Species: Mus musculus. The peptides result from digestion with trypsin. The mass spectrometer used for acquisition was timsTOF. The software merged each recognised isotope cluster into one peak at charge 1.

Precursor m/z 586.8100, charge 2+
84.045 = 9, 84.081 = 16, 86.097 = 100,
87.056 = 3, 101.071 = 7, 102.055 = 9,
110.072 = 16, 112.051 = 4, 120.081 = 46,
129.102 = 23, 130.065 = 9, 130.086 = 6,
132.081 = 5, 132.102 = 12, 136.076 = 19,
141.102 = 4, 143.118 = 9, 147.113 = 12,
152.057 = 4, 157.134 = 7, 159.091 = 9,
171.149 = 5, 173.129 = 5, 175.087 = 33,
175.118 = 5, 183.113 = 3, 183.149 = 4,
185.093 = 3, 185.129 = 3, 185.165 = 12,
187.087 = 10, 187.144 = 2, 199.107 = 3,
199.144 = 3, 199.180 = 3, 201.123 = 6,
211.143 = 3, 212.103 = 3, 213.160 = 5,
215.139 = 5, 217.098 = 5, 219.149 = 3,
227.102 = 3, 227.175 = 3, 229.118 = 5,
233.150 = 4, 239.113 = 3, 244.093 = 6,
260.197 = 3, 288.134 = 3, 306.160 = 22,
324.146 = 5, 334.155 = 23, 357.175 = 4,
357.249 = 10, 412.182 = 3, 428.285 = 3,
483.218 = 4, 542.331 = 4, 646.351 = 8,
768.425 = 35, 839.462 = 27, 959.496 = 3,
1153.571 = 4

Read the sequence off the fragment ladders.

A neutral mass of 1171.605 Da follows from the precursor at m/z 586.8100 with charge 2+.

y series from the C-terminal end, starting value H2O + H+ (19.018):
y1 147.113: +128.095 = K
y2 260.197: +113.084 = L/I
y3 357.249: +97.052 = P
y4 428.285: +71.036 = A
y5 542.331: +114.046 = N
y7 768.425: +226.094 = a gap consistent with E + P
y8 839.462: +71.037 = A
How far from the last y ion to MH+? 333.15 = a gap consistent with F + W

These steps get as far as [333.15 Da]A[226.094 Da]NAPLK, leaving the gaps open. Leu and Ile weigh the same, so both are written L.

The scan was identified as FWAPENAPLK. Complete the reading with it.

FW accounts for the 333.15 gap (calc. 333.148).
PE accounts for the 226.094 gap (calc. 226.095).
Total: 1171.603 Da calculated, 1171.605 Da from the precursor.

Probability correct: 0.99
Labelled peaks: {"y1 +K": 147.113, "y2 +L": 260.197, "y3 +P": 357.249, "y4 +A": 428.285, "y5 +N": 542.331, "y7 +PE": 768.425, "y8 +A": 839.462, "b2 +FW": 334.155, "y1-H2O": 129.102, "y1-NH3": 130.086, "a2": 306.160, "internal PL-CO": 183.149, "internal PE-CO": 199.107, "internal PL": 211.143, "internal PE": 227.102, "internal EN": 244.093, "internal APEN": 412.182, "Imm-E-H2O": 84.045, "Imm-K-NH3": 84.081, "Imm-L/I": 86.097, "Imm-N": 87.056, "Imm-E": 102.055, "Imm-F": 120.081, "Imm-W": 159.091}